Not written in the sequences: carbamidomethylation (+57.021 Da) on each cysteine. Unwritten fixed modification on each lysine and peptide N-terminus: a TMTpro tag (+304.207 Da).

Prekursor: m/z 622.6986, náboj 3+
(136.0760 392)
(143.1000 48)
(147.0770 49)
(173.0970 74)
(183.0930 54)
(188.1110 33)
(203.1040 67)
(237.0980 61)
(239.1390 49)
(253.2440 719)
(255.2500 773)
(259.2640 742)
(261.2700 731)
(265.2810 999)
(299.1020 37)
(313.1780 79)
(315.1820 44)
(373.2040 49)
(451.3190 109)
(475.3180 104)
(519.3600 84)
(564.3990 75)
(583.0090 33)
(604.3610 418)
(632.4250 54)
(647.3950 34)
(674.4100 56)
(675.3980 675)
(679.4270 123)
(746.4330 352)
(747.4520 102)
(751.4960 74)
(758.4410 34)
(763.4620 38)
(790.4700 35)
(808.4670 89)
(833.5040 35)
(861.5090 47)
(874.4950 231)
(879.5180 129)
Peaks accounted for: 451.3190 -> y1 | 564.3990 -> y2 | 679.4270 -> y3 | 808.4670 -> y4 | 879.5180 -> y5 | 475.3180 -> b2 | 604.3610 -> b3 | 675.3980 -> b4 | 746.4330 -> b5 | 874.4950 -> b6 | 790.4700 -> y4-H2O | 861.5090 -> y5-H2O
Assignment: AVEAAQLAEDLK
Posterior probability: 99%
Modifications: only the fixed ones
Molecular formula: C70[13C]14H142N16[15N]4O26
Error: -0.8 ppm
Cleavages seen: 10 of 11
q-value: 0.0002

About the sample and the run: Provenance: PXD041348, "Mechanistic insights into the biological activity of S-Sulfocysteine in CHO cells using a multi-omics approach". This sample is of Cricetulus griseus origin. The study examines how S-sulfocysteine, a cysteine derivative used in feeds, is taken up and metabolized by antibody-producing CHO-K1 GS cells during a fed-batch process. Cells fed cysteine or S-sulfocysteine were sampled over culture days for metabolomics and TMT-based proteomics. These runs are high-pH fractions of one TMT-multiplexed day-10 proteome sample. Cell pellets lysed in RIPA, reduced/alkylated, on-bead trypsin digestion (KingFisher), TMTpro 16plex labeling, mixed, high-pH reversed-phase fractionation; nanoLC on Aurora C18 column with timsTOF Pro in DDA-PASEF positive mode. Recorded for this sample: run type: fraction series; strain: CHO-K1 GS; material: cells; extract: tryptic peptides, high pH reversed-phase fraction; fraction: fraction 2. The proteins were cleaved with trypsin. Measured on timsTOF Pro.